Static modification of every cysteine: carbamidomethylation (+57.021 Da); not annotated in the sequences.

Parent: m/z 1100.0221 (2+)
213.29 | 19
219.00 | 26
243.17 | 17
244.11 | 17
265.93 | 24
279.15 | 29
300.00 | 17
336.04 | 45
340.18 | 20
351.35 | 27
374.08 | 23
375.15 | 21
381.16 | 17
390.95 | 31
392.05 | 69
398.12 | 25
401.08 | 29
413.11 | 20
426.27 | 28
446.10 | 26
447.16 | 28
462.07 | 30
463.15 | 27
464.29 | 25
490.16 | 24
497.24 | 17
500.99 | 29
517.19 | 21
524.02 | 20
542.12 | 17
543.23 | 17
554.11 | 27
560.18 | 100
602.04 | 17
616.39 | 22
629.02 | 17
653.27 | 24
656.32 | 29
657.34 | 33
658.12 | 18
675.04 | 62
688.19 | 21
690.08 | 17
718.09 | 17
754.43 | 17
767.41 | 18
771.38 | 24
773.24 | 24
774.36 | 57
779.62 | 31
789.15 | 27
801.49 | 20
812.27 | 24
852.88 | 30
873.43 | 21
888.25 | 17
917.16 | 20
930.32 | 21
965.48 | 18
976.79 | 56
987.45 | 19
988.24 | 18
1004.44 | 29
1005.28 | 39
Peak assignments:
y5: 560.18
y6 +D: 675.04
y7 +V: 774.36
y8 +V: 873.43
y9 +N: 987.45
b2 +YD: 279.15
b3 +L: 392.05
a6: 653.27
y3 or b3-H2O: 374.08
Assignment: YDLAM[Oxidation]AGDVPYNVVDGENLK (0.99)
Theoretical neutral mass: 2198.0202 Da
Precursor mass error: +4.3 ppm
Matched intensity: 24%
Protein match: Toxin YokI (yokI, O31998)
Position in protein: 423-442
Taxon: Bacillus subtilis
Residues the ladder does not order: Y1-D2, A4-Y11, G16-K20

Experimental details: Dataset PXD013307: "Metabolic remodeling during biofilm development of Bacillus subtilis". This sample is of Bacillus subtilis subsp. subtilis NCIB 3610 = ATCC 6051 = DSM 10 origin. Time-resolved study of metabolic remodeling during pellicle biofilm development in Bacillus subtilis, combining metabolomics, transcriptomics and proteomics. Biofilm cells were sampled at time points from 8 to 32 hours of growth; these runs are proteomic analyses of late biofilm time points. The sample: strain: NCIB 3610; material: pellicle biofilm cells; time: 32 h. Digestion was done with trypsin. These are HCD spectra. Expect fragment mass errors of up to 0.5 m/z.